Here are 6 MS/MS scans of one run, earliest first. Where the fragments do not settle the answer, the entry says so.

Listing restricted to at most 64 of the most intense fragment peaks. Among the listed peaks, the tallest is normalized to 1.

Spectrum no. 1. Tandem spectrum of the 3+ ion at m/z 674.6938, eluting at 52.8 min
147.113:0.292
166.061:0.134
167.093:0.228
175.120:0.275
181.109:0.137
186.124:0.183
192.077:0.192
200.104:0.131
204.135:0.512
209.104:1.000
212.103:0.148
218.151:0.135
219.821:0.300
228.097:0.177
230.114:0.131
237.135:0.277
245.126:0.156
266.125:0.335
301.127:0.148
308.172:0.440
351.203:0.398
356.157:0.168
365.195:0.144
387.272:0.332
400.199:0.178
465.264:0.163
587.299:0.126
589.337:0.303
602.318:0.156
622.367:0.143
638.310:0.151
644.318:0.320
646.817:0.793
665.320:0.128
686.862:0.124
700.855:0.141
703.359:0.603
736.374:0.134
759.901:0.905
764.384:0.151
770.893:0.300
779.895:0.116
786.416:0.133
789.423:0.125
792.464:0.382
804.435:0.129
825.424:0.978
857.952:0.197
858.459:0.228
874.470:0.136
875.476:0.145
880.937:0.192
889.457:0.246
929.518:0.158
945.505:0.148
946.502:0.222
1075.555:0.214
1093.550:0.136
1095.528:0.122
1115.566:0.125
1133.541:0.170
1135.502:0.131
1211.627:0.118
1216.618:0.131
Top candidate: AHVH(cam)YVVTEHGIASLFGK
P(correct): 70%
Next best: other 30%
What each peak is: 147.113 is y1, 181.109 is a2, 186.124 is y2-H2O, 204.135 is y2, 209.104 is b2, 308.172 is b3, 351.203 is y3, 465.264 is y9++, 622.367 is y6, 644.318 is b11++, 665.320 is b5, 700.855 is b12++, 736.374 is b13++, 764.384 is b6, 770.893 is b14-H2O++, 779.895 is b14++, 792.464 is y8, 857.952 is y15++, 858.459 is y15++ iso1, 929.518 is y9, 946.502 is b8-H2O, 1093.550 is b9

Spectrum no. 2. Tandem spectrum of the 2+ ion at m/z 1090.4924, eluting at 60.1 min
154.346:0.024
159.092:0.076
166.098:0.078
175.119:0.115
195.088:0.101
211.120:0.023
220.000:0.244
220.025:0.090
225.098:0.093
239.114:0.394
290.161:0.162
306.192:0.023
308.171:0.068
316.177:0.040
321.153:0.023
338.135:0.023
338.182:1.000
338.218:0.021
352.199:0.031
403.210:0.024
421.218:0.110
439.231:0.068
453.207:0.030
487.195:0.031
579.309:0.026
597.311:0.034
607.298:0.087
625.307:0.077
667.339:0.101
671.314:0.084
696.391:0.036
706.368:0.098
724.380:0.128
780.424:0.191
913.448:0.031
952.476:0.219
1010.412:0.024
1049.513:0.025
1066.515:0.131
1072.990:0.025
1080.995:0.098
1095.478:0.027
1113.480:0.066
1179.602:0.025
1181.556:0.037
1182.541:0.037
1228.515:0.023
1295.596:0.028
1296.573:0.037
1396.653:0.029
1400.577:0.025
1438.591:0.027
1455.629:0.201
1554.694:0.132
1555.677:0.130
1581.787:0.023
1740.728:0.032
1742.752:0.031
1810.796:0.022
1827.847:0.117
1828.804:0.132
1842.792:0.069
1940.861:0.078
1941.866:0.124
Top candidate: HTLSWVC(cam)NDN(deam)GDITLDYR
P(correct): 90%
Cleavages seen: 14 of 17
What each peak is: 159.092 is imm. W, 175.119 is y1, 211.120 is a2, 239.114 is b2, 321.153 is y2-NH3, 338.182 is y2, 352.199 is b3, 421.218 is b4-H2O, 439.231 is b4, 453.207 is y3, 607.298 is b5-H2O, 625.307 is b5, 667.339 is y5, 706.368 is b6-H2O, 724.380 is b6, 780.424 is y6, 952.476 is y8, 1095.478 is b9-H2O, 1113.480 is b9, 1182.541 is y10, 1228.515 is b10, 1296.573 is y11, 1400.577 is b12, 1438.591 is y12-H2O, 1555.677 is y13, 1810.796 is y15-H2O, 1828.804 is y15, 1842.792 is b16, 1941.866 is y16

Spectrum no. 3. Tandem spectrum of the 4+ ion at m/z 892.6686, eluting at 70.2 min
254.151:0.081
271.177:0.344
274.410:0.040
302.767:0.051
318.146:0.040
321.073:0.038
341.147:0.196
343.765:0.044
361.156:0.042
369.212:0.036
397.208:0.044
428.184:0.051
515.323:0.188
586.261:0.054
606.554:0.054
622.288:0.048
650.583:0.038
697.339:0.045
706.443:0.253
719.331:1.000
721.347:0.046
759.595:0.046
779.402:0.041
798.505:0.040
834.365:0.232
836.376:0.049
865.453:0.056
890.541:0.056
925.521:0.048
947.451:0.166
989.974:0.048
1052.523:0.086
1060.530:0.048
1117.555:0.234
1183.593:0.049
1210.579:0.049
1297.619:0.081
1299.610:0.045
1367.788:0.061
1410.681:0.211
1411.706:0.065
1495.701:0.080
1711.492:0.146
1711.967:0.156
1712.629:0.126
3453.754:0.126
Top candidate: SIC(cam)C(cam)PSSGVHIVLPGYYSPDQMGLLDPSTSDGR as its M+2 isotope
P(correct): 90%
Cleavages seen: 9 of 32
What each peak is: 318.146 is internal PGY, 341.147 is internal PDQ, 361.156 is b3, 428.184 is internal SPDQ, 622.288 is y6, 719.331 is y7, 834.365 is y8, 947.451 is y9, 1060.530 is y10, 1117.555 is y11, 1297.619 is b12, 1410.681 is b13

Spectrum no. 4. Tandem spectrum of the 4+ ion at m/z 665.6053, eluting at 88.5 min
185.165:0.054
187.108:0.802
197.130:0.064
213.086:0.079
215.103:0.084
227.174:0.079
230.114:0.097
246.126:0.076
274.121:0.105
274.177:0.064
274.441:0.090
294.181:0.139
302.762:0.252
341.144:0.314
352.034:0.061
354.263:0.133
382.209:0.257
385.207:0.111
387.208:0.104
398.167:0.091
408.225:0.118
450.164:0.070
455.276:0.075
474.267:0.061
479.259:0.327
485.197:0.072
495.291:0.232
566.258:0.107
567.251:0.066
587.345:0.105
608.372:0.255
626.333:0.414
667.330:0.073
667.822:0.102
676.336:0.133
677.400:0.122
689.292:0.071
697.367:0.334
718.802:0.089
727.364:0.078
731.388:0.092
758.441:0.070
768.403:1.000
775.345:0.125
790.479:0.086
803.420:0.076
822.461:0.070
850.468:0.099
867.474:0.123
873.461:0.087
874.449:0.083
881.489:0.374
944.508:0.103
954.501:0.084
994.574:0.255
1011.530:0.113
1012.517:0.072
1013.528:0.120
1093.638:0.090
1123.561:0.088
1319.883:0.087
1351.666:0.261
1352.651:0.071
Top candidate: DVPVGQLLC(cam)IIVPDQGSVAAFANFK as its M+1 isotope
P(correct): 98%
Cleavages seen: 11 of 24
What each peak is: 187.108 is a2, 197.130 is internal VP, 213.086 is internal PD, 215.103 is b2, 227.174 is internal LL, 246.126 is internal LC(cam)-CO, 274.121 is internal LC(cam), 294.181 is y2, 341.144 is internal PDQ, 382.209 is internal PVGQ, 387.208 is internal LLC(cam), 398.167 is internal PDQG, 408.225 is y3, 479.259 is y4, 485.197 is internal PDQGS, 495.291 is internal PVGQL, 626.333 is y5, 667.330 is y13-H2O++, 667.822 is y13-NH3++, 676.336 is y13++, 697.367 is y6, 768.403 is y7, 867.474 is y8, 954.501 is y9, 1011.530 is y10, 1351.666 is y13

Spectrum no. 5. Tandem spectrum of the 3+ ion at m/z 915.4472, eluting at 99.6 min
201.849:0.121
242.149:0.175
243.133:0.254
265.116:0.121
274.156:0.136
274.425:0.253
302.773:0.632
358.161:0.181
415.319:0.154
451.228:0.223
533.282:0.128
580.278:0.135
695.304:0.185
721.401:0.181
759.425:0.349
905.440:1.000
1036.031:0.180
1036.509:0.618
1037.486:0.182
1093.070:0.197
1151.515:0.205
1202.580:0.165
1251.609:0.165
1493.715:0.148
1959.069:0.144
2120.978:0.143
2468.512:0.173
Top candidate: IEN(deam)FLQTYLQVIEDMPLDEFER as its M+1 isotope
P(correct): 85%
Next best: other 15%
Cleavages seen: 8 of 21
What each peak is: 243.133 is b2, 358.161 is b3, 451.228 is y3, 580.278 is y4, 695.304 is y5, 905.440 is y7, 1151.515 is y9, 1251.609 is b10

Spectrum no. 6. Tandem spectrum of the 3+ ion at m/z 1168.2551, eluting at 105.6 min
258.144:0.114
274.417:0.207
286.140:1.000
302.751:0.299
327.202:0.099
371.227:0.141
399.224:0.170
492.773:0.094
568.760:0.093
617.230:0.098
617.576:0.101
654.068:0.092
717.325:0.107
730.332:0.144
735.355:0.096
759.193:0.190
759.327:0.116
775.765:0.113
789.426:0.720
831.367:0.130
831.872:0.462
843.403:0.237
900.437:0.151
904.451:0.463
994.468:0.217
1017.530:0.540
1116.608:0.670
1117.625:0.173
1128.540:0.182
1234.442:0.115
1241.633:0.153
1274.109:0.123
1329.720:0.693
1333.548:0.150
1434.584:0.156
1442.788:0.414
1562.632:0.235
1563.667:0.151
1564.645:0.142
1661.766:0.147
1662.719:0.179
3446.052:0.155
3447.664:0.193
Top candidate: EGVIPPFC(cam)DLLSC(cam)QDTQVINVVLDGLNNMLK as its M+1 isotope
P(correct): 85%
Next best: other 15%
Cleavages seen: 11 of 30
What each peak is: 258.144 is a3, 286.140 is b3, 327.202 is internal VIN, 371.227 is a4, 399.224 is b4, 789.426 is y7, 900.437 is b8, 904.451 is y8, 1017.530 is y9, 1116.608 is y10, 1128.540 is b10, 1241.633 is b11, 1329.720 is y12, 1442.788 is y13

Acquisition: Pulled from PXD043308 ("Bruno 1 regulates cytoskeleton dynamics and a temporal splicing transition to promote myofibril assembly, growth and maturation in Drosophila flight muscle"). Species sampled: Drosophila melanogaster. Recorded for this sample: material: flight muscle. Digested with trypsin. Instrument: Q Exactive HF, HCD.